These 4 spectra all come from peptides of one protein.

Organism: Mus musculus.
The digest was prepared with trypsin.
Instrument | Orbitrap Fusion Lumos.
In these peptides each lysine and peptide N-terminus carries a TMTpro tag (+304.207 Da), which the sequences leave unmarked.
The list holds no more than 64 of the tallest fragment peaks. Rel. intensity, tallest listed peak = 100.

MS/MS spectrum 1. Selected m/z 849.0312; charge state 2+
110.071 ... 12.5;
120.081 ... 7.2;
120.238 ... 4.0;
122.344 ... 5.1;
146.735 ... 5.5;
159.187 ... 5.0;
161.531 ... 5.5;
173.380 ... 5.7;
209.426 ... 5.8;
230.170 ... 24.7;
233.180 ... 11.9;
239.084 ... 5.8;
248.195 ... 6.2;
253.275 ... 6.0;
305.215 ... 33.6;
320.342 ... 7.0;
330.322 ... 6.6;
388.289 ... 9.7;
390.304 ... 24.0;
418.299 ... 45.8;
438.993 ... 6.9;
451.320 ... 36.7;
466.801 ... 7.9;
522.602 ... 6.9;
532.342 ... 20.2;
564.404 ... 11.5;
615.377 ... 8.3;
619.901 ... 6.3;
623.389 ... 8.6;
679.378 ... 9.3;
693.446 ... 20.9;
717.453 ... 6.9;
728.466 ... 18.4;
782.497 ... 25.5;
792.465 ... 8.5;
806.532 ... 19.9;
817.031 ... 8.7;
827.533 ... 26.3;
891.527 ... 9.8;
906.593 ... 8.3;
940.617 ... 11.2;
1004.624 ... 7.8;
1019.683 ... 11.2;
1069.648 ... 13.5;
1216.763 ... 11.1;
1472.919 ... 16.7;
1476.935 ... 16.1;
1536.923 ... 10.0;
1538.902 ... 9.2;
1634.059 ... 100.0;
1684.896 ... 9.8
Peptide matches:
1. INM(ox)LVIELK, probability 0.99
Ion assignments:
110.071 ... 12.5 ?;
120.081 ... 7.2 ?;
120.238 ... 4.0 ?;
122.344 ... 5.1 ?;
146.735 ... 5.5 ?;
159.187 ... 5.0 ?;
161.531 ... 5.5 ?;
173.380 ... 5.7 ?;
209.426 ... 5.8 ?;
230.170 ... 24.7 ?;
233.180 ... 11.9 ?;
239.084 ... 5.8 ?;
248.195 ... 6.2 ?;
253.275 ... 6.0 ?;
305.215 ... 33.6 tag ion;
320.342 ... 7.0 ?;
330.322 ... 6.6 ?;
388.289 ... 9.7 ?;
390.304 ... 24.0 a_1+;
418.299 ... 45.8 b_1+;
438.993 ... 6.9 ?;
451.320 ... 36.7 y_1+;
466.801 ... 7.9 ?;
522.602 ... 6.9 ?;
532.342 ... 20.2 b_2+;
564.404 ... 11.5 y_2+;
615.377 ... 8.3 b_3-CH4SO+;
619.901 ... 6.3 ?;
623.389 ... 8.6 ?;
679.378 ... 9.3 b_3+;
693.446 ... 20.9 y_3+;
717.453 ... 6.9 ?;
728.466 ... 18.4 b_4-CH4SO+;
782.497 ... 25.5 ?;
792.465 ... 8.5 b_4+;
806.532 ... 19.9 y_4+;
817.031 ... 8.7 p-CH4SO++;
827.533 ... 26.3 b_5-CH4SO+;
891.527 ... 9.8 b_5+;
906.593 ... 8.3 ?;
940.617 ... 11.2 b_6-CH4SO+;
1004.624 ... 7.8 ?;
1019.683 ... 11.2 ?;
1069.648 ... 13.5 ?;
1216.763 ... 11.1 ?;
1472.919 ... 16.7 ?;
1476.935 ... 16.1 ?;
1536.923 ... 10.0 ?;
1538.902 ... 9.2 ?;
1634.059 ... 100.0 ?;
1684.896 ... 9.8 ?

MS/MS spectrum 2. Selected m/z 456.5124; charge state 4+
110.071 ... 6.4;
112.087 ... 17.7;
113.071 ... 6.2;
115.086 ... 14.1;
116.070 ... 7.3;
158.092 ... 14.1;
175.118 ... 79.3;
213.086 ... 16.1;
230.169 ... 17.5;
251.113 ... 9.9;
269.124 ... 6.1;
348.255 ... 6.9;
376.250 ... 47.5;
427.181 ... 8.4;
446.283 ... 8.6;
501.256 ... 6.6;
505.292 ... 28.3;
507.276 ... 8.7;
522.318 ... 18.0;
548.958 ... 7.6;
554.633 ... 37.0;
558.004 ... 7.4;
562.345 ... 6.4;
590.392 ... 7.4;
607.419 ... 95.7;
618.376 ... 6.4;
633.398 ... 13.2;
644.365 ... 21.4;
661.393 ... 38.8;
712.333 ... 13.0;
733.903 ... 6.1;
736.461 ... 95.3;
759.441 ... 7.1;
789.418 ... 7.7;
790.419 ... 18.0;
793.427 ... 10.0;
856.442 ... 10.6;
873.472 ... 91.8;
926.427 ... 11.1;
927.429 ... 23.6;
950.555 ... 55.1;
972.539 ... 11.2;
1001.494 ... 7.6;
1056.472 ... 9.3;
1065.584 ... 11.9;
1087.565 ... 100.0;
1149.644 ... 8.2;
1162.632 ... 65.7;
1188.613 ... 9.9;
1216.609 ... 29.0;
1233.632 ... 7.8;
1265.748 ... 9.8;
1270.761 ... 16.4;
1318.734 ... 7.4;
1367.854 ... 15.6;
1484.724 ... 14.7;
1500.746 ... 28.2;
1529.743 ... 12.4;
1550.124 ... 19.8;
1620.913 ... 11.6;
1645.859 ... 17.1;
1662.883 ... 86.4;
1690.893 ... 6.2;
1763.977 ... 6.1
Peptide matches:
1. AERPDVDEKR, probability 0.99
Ion assignments:
110.071 ... 6.4 ?;
112.087 ... 17.7 Imm-R-NH3;
113.071 ... 6.2 ?;
115.086 ... 14.1 ?;
116.070 ... 7.3 ?;
158.092 ... 14.1 y_1-NH3+;
175.118 ... 79.3 y_1+;
213.086 ... 16.1 internal PD;
230.169 ... 17.5 ?;
251.113 ... 9.9 ?;
269.124 ... 6.1 ?;
348.255 ... 6.9 a_1+;
376.250 ... 47.5 b_1+;
427.181 ... 8.4 internal PDVD;
446.283 ... 8.6 ?;
501.256 ... 6.6 ?;
505.292 ... 28.3 b_2+;
507.276 ... 8.7 ?;
522.318 ... 18.0 ?;
548.958 ... 7.6 ?;
554.633 ... 37.0 ?;
558.004 ... 7.4 ?;
562.345 ... 6.4 ?;
590.392 ... 7.4 y_2-NH3+;
607.419 ... 95.7 y_2+;
618.376 ... 6.4 ?;
633.398 ... 13.2 a_3+;
644.365 ... 21.4 b_3-NH3+;
661.393 ... 38.8 b_3+;
712.333 ... 13.0 ?;
733.903 ... 6.1 ?;
736.461 ... 95.3 y_3+;
759.441 ... 7.1 ?;
789.418 ... 7.7 ?;
790.419 ... 18.0 ?;
793.427 ... 10.0 ?;
856.442 ... 10.6 b_5-NH3+;
873.472 ... 91.8 b_5+;
926.427 ... 11.1 ?;
927.429 ... 23.6 ?;
950.555 ... 55.1 y_5+;
972.539 ... 11.2 b_6+;
1001.494 ... 7.6 ?;
1056.472 ... 9.3 ?;
1065.584 ... 11.9 y_6+;
1087.565 ... 100.0 b_7+;
1149.644 ... 8.2 ?;
1162.632 ... 65.7 y_7+;
1188.613 ... 9.9 a_8+;
1216.609 ... 29.0 b_8+;
1233.632 ... 7.8 ?;
1265.748 ... 9.8 ?;
1270.761 ... 16.4 ?;
1318.734 ... 7.4 y_8+;
1367.854 ... 15.6 ?;
1484.724 ... 14.7 ?;
1500.746 ... 28.2 ?;
1529.743 ... 12.4 ?;
1550.124 ... 19.8 ?;
1620.913 ... 11.6 ?;
1645.859 ... 17.1 ?;
1662.883 ... 86.4 ?;
1690.893 ... 6.2 ?;
1763.977 ... 6.1 ?

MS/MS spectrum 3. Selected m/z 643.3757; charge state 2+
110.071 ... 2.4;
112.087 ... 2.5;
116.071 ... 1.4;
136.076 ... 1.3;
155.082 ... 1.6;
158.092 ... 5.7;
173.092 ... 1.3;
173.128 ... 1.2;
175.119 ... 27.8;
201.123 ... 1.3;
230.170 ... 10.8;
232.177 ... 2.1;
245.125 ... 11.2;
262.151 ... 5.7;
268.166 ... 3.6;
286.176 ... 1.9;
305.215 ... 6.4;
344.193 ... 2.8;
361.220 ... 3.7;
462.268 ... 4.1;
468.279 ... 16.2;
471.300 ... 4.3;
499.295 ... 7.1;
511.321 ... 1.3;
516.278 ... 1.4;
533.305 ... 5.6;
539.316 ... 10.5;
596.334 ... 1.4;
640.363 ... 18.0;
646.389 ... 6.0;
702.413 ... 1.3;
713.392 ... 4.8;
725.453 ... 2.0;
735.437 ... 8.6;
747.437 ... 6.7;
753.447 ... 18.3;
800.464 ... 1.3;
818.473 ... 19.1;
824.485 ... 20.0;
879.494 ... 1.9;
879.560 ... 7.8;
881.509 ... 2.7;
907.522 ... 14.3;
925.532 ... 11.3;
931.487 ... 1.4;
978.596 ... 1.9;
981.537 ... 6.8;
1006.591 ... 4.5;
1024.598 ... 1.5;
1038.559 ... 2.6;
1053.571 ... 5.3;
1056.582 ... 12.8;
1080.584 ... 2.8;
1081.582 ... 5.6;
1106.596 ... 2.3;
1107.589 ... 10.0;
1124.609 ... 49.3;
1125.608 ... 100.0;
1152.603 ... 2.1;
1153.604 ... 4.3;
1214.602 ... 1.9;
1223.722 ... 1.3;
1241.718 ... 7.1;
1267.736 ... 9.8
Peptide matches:
1. YATLATVSR, probability 0.99
Ion assignments:
110.071 ... 2.4 ?;
112.087 ... 2.5 Imm-R-NH3;
116.071 ... 1.4 ?;
136.076 ... 1.3 Imm-Y;
155.082 ... 1.6 internal AT-H2O;
158.092 ... 5.7 y_1-NH3+;
173.092 ... 1.3 internal AT;
173.128 ... 1.2 internal TV-CO;
175.119 ... 27.8 y_1+;
201.123 ... 1.3 internal TV;
230.170 ... 10.8 ?;
232.177 ... 2.1 ?;
245.125 ... 11.2 y_2-NH3+;
262.151 ... 5.7 y_2+;
268.166 ... 3.6 internal ATL-H2O;
286.176 ... 1.9 internal ATL;
305.215 ... 6.4 tag ion;
344.193 ... 2.8 y_3-NH3+;
361.220 ... 3.7 y_3+;
462.268 ... 4.1 y_4+;
468.279 ... 16.2 b_1+;
471.300 ... 4.3 ?;
499.295 ... 7.1 ?;
511.321 ... 1.3 a_2+;
516.278 ... 1.4 y_5-NH3+;
533.305 ... 5.6 y_5+;
539.316 ... 10.5 b_2+;
596.334 ... 1.4 ?;
640.363 ... 18.0 b_3+;
646.389 ... 6.0 y_6+;
702.413 ... 1.3 ?;
713.392 ... 4.8 ?;
725.453 ... 2.0 a_4+;
735.437 ... 8.6 b_4-H2O+;
747.437 ... 6.7 y_7+;
753.447 ... 18.3 b_4+;
800.464 ... 1.3 y_8-H2O+;
818.473 ... 19.1 y_8+;
824.485 ... 20.0 b_5+;
879.494 ... 1.9 ?;
879.560 ... 7.8 ?;
881.509 ... 2.7 ?;
907.522 ... 14.3 b_6-H2O+;
925.532 ... 11.3 b_6+;
931.487 ... 1.4 ?;
978.596 ... 1.9 ?;
981.537 ... 6.8 ?;
1006.591 ... 4.5 b_7-H2O+;
1024.598 ... 1.5 b_7+;
1038.559 ... 2.6 ?;
1053.571 ... 5.3 ?;
1056.582 ... 12.8 ?;
1080.584 ... 2.8 ?;
1081.582 ... 5.6 ?;
1106.596 ... 2.3 ?;
1107.589 ... 10.0 ?;
1124.609 ... 49.3 ?;
1125.608 ... 100.0 ?;
1152.603 ... 2.1 ?;
1153.604 ... 4.3 ?;
1214.602 ... 1.9 ?;
1223.722 ... 1.3 ?;
1241.718 ... 7.1 ?;
1267.736 ... 9.8 ?

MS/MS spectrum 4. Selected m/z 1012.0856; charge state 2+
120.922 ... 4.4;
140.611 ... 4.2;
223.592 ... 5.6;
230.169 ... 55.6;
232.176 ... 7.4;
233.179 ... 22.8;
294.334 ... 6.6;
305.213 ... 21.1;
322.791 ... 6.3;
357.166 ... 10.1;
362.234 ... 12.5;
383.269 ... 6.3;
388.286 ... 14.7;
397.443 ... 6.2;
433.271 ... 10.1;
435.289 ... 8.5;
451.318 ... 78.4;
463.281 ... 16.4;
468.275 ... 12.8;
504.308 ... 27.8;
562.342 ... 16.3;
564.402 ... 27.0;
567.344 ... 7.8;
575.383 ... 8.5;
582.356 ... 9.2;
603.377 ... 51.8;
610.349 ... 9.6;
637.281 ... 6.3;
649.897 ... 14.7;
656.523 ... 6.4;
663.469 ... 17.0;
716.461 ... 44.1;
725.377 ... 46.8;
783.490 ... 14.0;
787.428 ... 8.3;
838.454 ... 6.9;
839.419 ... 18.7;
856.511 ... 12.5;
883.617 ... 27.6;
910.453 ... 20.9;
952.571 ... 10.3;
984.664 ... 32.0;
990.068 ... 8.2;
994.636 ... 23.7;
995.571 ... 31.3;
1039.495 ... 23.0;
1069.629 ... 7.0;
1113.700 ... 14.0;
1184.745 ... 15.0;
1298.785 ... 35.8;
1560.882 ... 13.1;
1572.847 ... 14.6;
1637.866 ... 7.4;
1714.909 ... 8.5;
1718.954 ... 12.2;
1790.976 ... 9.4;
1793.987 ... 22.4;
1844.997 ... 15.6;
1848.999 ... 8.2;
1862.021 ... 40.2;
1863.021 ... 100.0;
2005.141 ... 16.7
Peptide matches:
1. GTFDNAETKK, probability 0.99
Ion assignments:
120.922 ... 4.4 ?;
140.611 ... 4.2 ?;
223.592 ... 5.6 ?;
230.169 ... 55.6 ?;
232.176 ... 7.4 ?;
233.179 ... 22.8 ?;
294.334 ... 6.6 ?;
305.213 ... 21.1 tag ion;
322.791 ... 6.3 ?;
357.166 ... 10.1 ?;
362.234 ... 12.5 b_1+;
383.269 ... 6.3 ?;
388.286 ... 14.7 ?;
397.443 ... 6.2 ?;
433.271 ... 10.1 ?;
435.289 ... 8.5 a_2+;
451.318 ... 78.4 y_1+;
463.281 ... 16.4 b_2+;
468.275 ... 12.8 ?;
504.308 ... 27.8 ?;
562.342 ... 16.3 ?;
564.402 ... 27.0 ?;
567.344 ... 7.8 ?;
575.383 ... 8.5 ?;
582.356 ... 9.2 a_3+;
603.377 ... 51.8 ?;
610.349 ... 9.6 b_3+;
637.281 ... 6.3 ?;
649.897 ... 14.7 y_6++;
656.523 ... 6.4 ?;
663.469 ... 17.0 ?;
716.461 ... 44.1 ?;
725.377 ... 46.8 b_4+;
783.490 ... 14.0 ?;
787.428 ... 8.3 ?;
838.454 ... 6.9 ?;
839.419 ... 18.7 b_5+;
856.511 ... 12.5 ?;
883.617 ... 27.6 y_2+;
910.453 ... 20.9 b_6+;
952.571 ... 10.3 ?;
984.664 ... 32.0 y_3+;
990.068 ... 8.2 ?;
994.636 ... 23.7 ?;
995.571 ... 31.3 ?;
1039.495 ... 23.0 b_7+;
1069.629 ... 7.0 ?;
1113.700 ... 14.0 y_4+;
1184.745 ... 15.0 y_5+;
1298.785 ... 35.8 y_6+;
1560.882 ... 13.1 y_8+;
1572.847 ... 14.6 b_9+;
1637.866 ... 7.4 ?;
1714.909 ... 8.5 ?;
1718.954 ... 12.2 ?;
1790.976 ... 9.4 ?;
1793.987 ... 22.4 ?;
1844.997 ... 15.6 ?;
1848.999 ... 8.2 ?;
1862.021 ... 40.2 ?;
1863.021 ... 100.0 ?;
2005.141 ... 16.7 ?

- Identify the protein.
  Cytoplasmic dynein 1 heavy chain 1 (Dync1h1, Q9JHU4).